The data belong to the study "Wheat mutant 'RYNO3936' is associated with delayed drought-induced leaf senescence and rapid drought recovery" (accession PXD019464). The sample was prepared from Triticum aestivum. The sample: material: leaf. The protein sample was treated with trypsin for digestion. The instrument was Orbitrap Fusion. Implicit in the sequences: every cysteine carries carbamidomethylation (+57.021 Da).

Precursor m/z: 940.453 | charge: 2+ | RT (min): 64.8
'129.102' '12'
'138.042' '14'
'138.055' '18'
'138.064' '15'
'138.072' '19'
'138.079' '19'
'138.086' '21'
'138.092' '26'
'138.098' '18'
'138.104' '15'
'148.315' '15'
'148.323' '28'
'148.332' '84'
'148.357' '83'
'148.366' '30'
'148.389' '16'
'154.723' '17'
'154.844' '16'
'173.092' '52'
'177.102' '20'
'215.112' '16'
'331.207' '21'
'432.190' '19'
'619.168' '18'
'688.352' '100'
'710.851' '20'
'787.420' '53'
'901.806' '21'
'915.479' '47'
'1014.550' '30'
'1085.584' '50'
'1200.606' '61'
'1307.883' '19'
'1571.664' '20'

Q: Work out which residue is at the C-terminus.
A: R = arginine.

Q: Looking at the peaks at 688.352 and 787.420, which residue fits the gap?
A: Here the gap is 99.068, a match for valine (V) with its residue mass of 99.068.

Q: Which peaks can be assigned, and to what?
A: 331.207 y3; 688.352 y6; 787.420 y7; 915.479 y8; 1014.550 y9; 1085.584 y10; 1200.606 y11; 710.851 y13^2; 173.092 b2

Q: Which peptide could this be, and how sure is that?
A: {"TAATDGYDAVQVGYHGVR": 0.99}

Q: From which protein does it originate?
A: Large ribosomal subunit protein uL3c (CFC21_087215, A0A9R1LA86), residues 87 to 104; it is shared, with other genes numbering 2.

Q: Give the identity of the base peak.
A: Assignment for m/z 688.352: y6, i.e. the last 6 residues (GYHGVR), charge 1+.

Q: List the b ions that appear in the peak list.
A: b2.